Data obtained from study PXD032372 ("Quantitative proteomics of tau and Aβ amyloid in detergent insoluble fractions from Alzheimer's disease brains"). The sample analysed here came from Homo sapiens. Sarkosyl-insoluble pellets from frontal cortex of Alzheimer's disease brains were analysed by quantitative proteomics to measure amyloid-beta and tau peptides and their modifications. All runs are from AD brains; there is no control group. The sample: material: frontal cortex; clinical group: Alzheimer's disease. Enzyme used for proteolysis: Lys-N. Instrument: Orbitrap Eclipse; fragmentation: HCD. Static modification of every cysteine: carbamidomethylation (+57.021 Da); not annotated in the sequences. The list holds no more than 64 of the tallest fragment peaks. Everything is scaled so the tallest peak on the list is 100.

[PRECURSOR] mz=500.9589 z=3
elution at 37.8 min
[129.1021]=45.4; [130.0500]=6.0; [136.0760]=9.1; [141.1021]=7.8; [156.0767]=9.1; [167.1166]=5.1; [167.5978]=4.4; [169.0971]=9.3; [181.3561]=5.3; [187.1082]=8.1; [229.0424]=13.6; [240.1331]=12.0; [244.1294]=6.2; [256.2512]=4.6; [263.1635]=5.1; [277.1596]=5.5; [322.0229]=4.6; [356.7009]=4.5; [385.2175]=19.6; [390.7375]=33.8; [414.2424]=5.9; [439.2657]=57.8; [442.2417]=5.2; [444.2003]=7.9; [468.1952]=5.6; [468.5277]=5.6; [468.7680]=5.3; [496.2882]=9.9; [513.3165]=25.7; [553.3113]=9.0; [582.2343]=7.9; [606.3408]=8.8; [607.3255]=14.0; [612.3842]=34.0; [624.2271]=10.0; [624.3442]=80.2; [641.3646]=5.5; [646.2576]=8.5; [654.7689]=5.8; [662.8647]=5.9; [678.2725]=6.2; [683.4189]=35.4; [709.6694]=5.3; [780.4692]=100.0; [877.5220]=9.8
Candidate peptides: {"KQQPAAPPAVVRAPA": "99%"}
PTMs: none
Elemental formula: C67H113N21O18
Calculated monoisotopic mass: 1499.8572 Da
Precursor error: -1.6 ppm
Explained intensity: 69%
Cleavages seen: 9 of 14
Taxon: Homo sapiens
Precursor neutral mass: 1499.855 Da
Order taken from the database: K1-Q3, P4-A5, R12-A13, P14-A15
Ions assigned:
[129.1021]=45.4 "none"; [130.0500]=6.0 "none"; [136.0760]=9.1 "none"; [141.1021]=7.8 "none"; [156.0767]=9.1 "none"; [167.1166]=5.1 "none"; [167.5978]=4.4 "none"; [169.0971]=9.3 "y(2)-H2O"; [181.3561]=5.3 "none"; [187.1082]=8.1 "y(2)"; [229.0424]=13.6 "none"; [240.1331]=12.0 "b(2)-NH3"; [244.1294]=6.2 "none"; [256.2512]=4.6 "none"; [263.1635]=5.1 "none"; [277.1596]=5.5 "b(5)++"; [322.0229]=4.6 "none"; [356.7009]=4.5 "none"; [385.2175]=19.6 "b(3)"; [390.7375]=33.8 "y(8)++"; [414.2424]=5.9 "y(4)"; [439.2657]=57.8 "y(9)++"; [442.2417]=5.2 "none"; [444.2003]=7.9 "none"; [468.1952]=5.6 "none"; [468.5277]=5.6 "none"; [468.7680]=5.3 "none"; [496.2882]=9.9 "y(5)-NH3"; [513.3165]=25.7 "y(5)"; [553.3113]=9.0 "b(5)"; [582.2343]=7.9 "none"; [606.3408]=8.8 "b(6)-H2O"; [607.3255]=14.0 "b(6)-NH3"; [612.3842]=34.0 "y(6)"; [624.2271]=10.0 "none"; [624.3442]=80.2 "b(6)"; [641.3646]=5.5 "none"; [646.2576]=8.5 "none"; [654.7689]=5.8 "none"; [662.8647]=5.9 "none"; [678.2725]=6.2 "none"; [683.4189]=35.4 "y(7)"; [709.6694]=5.3 "none"; [780.4692]=100.0 "y(8)"; [877.5220]=9.8 "y(9)"